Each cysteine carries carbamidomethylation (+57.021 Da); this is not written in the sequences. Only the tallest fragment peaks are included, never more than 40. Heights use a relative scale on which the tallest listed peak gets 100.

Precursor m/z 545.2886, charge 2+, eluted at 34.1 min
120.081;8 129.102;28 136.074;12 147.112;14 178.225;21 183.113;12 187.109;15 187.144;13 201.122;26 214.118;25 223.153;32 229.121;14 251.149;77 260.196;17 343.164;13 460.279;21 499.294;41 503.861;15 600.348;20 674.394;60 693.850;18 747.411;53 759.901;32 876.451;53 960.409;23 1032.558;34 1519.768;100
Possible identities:
#1 VNEFTPNLR (prob. 0.99)
PTMs: none
Explained intensity: 27%
Bond coverage: 4 of 8
Protein: Signal recognition particle subunit SRP68 (Srp68, Q9VSS2)
Residues: 212-220
Peak assignments:
120.081;8(immonium F) 129.102;28(unknown) 136.074;12(unknown) 147.112;14(unknown) 178.225;21(unknown) 183.113;12(unknown) 187.109;15(unknown) 187.144;13(unknown) 201.122;26(unknown) 214.118;25(b2) 223.153;32(unknown) 229.121;14(unknown) 251.149;77(unknown) 260.196;17(unknown) 343.164;13(b3) 460.279;21(unknown) 499.294;41(y4) 503.861;15(unknown) 600.348;20(y5) 674.394;60(unknown) 693.850;18(unknown) 747.411;53(y6) 759.901;32(unknown) 876.451;53(y7) 960.409;23(unknown) 1032.558;34(unknown) 1519.768;100(unknown)

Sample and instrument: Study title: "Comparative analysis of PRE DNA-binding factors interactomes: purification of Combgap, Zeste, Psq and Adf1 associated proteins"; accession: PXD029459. This one is from Drosophila melanogaster. Cleaved with trypsin. The data come from Orbitrap Fusion Lumos.